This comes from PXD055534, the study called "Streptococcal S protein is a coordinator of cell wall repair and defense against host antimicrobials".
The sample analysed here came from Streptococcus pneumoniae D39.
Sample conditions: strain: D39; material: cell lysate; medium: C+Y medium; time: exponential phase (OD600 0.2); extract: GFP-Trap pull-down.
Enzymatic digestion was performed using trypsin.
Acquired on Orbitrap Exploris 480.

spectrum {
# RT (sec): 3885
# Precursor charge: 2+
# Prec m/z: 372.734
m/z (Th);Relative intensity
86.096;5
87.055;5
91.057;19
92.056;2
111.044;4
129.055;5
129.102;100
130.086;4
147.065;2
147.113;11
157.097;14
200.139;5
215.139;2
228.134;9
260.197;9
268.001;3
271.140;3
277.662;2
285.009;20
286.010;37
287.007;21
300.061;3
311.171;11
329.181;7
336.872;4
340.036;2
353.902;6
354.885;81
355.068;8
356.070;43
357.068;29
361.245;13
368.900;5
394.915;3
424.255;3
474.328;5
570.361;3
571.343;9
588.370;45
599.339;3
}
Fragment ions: 86.096 -> immonium L/I; 87.055 -> immonium N; 129.102 -> a_2; 130.086 -> y_1-NH3; 147.113 -> y_1; 157.097 -> b_2; 260.197 -> y_2; 271.140 -> b_3; 311.171 -> internal NLT-H2O; 329.181 -> internal NLT; 361.245 -> y_3; 474.328 -> y_4; 570.361 -> y_5-H2O; 571.343 -> y_5-NH3; 588.370 -> y_5
Sequence: GVNLTLK
Posterior probability: 0.95
Modifications: none
Chemical formula: C33H61N9O10
Matched intensity: 43%
Backbone bonds with an ion: 5 of 6
Protein: FeS assembly ATPase SufC (sufC, A0A0H2ZRV3)
Stretches of unproven order: G1-V2